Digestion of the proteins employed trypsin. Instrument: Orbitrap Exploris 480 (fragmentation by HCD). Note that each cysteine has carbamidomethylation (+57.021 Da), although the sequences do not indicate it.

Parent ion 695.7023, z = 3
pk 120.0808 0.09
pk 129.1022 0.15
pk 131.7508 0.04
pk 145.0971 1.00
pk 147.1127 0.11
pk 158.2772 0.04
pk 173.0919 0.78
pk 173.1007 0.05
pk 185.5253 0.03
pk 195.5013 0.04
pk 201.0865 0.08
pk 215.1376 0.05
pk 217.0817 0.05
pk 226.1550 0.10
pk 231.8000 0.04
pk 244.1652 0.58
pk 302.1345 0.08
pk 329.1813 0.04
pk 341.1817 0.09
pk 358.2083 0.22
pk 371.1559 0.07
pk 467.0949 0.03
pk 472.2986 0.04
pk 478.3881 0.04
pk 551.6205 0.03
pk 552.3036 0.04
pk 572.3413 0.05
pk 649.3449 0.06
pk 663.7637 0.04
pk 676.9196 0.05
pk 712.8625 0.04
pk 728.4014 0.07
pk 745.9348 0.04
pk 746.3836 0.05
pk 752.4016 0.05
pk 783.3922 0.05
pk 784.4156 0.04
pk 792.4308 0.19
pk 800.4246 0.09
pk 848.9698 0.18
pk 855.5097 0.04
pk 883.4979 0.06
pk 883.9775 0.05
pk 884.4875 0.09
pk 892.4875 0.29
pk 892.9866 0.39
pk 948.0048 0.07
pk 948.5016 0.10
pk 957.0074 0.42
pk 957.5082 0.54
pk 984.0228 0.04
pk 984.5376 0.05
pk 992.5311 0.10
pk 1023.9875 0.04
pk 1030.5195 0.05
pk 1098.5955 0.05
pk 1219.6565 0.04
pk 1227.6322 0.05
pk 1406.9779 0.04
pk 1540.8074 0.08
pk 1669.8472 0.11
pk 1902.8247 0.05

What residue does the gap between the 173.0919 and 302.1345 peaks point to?
The observed gap, 129.0426, agrees with the residue mass of glutamate (E), 129.0426.

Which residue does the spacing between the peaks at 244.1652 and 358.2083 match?
That is a gap of 114.0431, so it matches asparagine (N) (residue mass 114.0429).

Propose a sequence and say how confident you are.
TAESLQVRGLTENNTLNPK
Certainty: 99%
Next best: none

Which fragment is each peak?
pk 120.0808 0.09 [?]
pk 129.1022 0.15 [y_1-H2O]
pk 131.7508 0.04 [?]
pk 145.0971 1.00 [a_2]
pk 147.1127 0.11 [y_1]
pk 158.2772 0.04 [?]
pk 173.0919 0.78 [b_2]
pk 173.1007 0.05 [?]
pk 185.5253 0.03 [?]
pk 195.5013 0.04 [?]
pk 201.0865 0.08 [internal-AE]
pk 215.1376 0.05 [internal-LT]
pk 217.0817 0.05 [internal-ES]
pk 226.1550 0.10 [y_2-H2O]
pk 231.8000 0.04 [?]
pk 244.1652 0.58 [y_2]
pk 302.1345 0.08 [b_3]
pk 329.1813 0.04 [internal-SLQ]
pk 341.1817 0.09 [y_3-NH3]
pk 358.2083 0.22 [y_3]
pk 371.1559 0.07 [b_4-H2O]
pk 467.0949 0.03 [?]
pk 472.2986 0.04 [?]
pk 478.3881 0.04 [?]
pk 551.6205 0.03 [?]
pk 552.3036 0.04 [?]
pk 572.3413 0.05 [y_5]
pk 649.3449 0.06 [?]
pk 663.7637 0.04 [?]
pk 676.9196 0.05 [?]
pk 712.8625 0.04 [?]
pk 728.4014 0.07 [y_13^2]
pk 745.9348 0.04 [?]
pk 746.3836 0.05 [?]
pk 752.4016 0.05 [?]
pk 783.3922 0.05 [y_7-NH3]
pk 784.4156 0.04 [?]
pk 792.4308 0.19 [y_14^2]
pk 800.4246 0.09 [y_7]
pk 848.9698 0.18 [y_15^2]
pk 855.5097 0.04 [?]
pk 883.4979 0.06 [?]
pk 883.9775 0.05 [y_16-NH3^2]
pk 884.4875 0.09 [?]
pk 892.4875 0.29 [y_16^2]
pk 892.9866 0.39 [y_16^2+i]
pk 948.0048 0.07 [y_17-H2O^2]
pk 948.5016 0.10 [y_17-NH3^2]
pk 957.0074 0.42 [y_17^2]
pk 957.5082 0.54 [y_17^2+i]
pk 984.0228 0.04 [?]
pk 984.5376 0.05 [?]
pk 992.5311 0.10 [y_18^2]
pk 1023.9875 0.04 [?]
pk 1030.5195 0.05 [y_9]
pk 1098.5955 0.05 [?]
pk 1219.6565 0.04 [?]
pk 1227.6322 0.05 [?]
pk 1406.9779 0.04 [?]
pk 1540.8074 0.08 [?]
pk 1669.8472 0.11 [?]
pk 1902.8247 0.05 [?]

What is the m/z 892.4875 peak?
The signal at m/z 892.4875 is annotated y_16^2: the last 16 residues (SLQVRGLTENNTLNPK), charge 2+.

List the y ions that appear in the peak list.
y1, y2, y3, y5, y7, y9, y13, y14, y15, y16, y17 and y18.

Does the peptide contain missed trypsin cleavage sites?
1, namely after R8.

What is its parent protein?
Sex determination protein fruitless-like isoform X1 (LOC113496308, A0A7E5VSM0), residues 104 to 122.